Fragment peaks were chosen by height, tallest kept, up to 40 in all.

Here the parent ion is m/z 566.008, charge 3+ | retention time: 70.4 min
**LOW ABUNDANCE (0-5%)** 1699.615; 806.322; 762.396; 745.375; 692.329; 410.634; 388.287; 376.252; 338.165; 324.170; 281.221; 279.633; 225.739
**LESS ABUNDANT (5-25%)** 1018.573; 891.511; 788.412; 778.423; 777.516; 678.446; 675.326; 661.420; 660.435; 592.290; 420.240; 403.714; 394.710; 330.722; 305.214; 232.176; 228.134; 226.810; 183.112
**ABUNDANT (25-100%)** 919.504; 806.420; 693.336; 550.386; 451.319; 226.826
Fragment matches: 451.32 -> y1, 806.42 -> b5, 693.34 -> b4, 550.39 -> y2, 919.50 -> b6, 675.33 -> b4-18, 678.45 -> y3, 592.29 -> b3, 661.42 -> y3-17, 420.24 -> b1, 778.42 -> a5, 788.41 -> b5-18, 777.52 -> y4, 305.21 -> cleaved tag, 228.13 -> VQ internal, 891.51 -> a6, 1018.57 -> b7, 660.44 -> y3-18
Best match: (tmtpro)-DGDTLLVQVK(tmtpro)
P(correct): 99%
Alternative assignments: none found
Mods: a TMTpro tag on the N-terminus and a TMTpro tag on K10
Intensity explained: 78%
Bond coverage: 8 of 9
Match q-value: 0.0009
Measured neutral mass: 1695.002 Da
Order not fixed by the main ion series: G2-D3

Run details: Proteins were subjected to digestion with trypsin. The spectra were recorded on Orbitrap Fusion Lumos.